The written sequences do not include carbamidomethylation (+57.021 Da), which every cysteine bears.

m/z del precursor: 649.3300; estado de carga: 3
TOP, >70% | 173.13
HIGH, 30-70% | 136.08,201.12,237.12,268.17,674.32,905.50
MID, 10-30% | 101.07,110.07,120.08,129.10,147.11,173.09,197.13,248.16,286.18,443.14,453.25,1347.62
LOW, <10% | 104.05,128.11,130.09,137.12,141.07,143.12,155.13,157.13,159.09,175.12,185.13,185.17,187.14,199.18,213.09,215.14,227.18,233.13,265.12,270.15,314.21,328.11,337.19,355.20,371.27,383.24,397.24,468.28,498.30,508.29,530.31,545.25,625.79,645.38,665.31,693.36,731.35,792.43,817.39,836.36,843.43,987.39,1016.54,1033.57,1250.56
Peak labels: 147.11 y1 | 248.16 y2 | 498.30 y4 | 645.38 y5 | 905.50 y7 | 453.25 y7++ | 1250.56 y10 | 625.79 y10++ | 1347.62 y11 | 674.32 y11++ | 201.12 b2 | 314.21 b3 | 129.10 y1-H2O | 130.09 y1-NH3 | 665.31 y11-H2O++ | 397.24 b4-H2O | 468.28 b5-H2O | 173.13 a2 | 157.13 int AI-CO | 173.09 int TA | 185.13 int AI | 187.14 int LT-CO | 197.13 int LT-H2O | 199.18 int IL-CO | 213.09 int PN(deam) | 215.14 int LT | 227.18 int IL | 268.17 int LTA-H2O | 286.18 int LTA | 328.11 int PN(deam)D | 443.14 int PN(deam)DD | 545.25 int PYFH | 110.07 immonium H | 120.08 immonium F | 136.08 immonium Y
Possible identities: {"SILTAIPN(deam)DDPYFHITK": "probable, 90%"}
Precursor error: -7.8 ppm | Bonds covered: 9 of 16 | From protein: Conserved oligomeric Golgi complex subunit 8 (COG8, Q96MW5) | Protein's organism: Homo sapiens | Neutral mass: 1944.968 Da | Order taken from the database: S1-I2, T4-I6, N8-D10, P11-Y12, H14-I15

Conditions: Species sampled: Homo sapiens. Experimental condition: material: prostate tissue, formalin-fixed paraffin-embedded; method: Super-SILAC spike-in standard, SAX fractionation, Q Exactive; extract: whole cell protein extract, FASP digest. Proteins were cut into peptides with trypsin. Fragmentation | HCD.